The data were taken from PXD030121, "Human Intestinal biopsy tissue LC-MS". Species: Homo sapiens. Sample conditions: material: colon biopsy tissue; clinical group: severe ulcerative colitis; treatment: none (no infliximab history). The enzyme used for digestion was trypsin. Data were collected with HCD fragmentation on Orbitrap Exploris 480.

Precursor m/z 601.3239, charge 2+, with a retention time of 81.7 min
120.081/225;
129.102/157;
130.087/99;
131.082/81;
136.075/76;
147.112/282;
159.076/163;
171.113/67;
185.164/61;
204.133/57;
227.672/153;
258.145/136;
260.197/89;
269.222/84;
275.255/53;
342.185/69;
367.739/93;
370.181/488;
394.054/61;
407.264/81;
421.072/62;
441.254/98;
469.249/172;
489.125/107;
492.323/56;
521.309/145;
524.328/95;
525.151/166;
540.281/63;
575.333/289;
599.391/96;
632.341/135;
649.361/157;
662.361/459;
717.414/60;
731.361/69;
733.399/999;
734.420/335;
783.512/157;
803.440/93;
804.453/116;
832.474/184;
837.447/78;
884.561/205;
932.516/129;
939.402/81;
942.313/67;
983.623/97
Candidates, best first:
#1 C(pyrocam)ILVASPGFVR: 0.40
Marked peaks:
* 575.33 = y5
* 662.36 = y6
* 733.40 = y7
* 832.47 = y8
* 370.18 = b3
* 469.25 = b4
* 540.28 = b5
* 521.31 = y10-NH3 2+
* 342.19 = a3
* 441.25 = a4
* 131.08 = internal-AS-CO
* 159.08 = internal-AS
* 171.11 = internal-VA
* 258.15 = internal-VAS
* 120.08 = imm(F)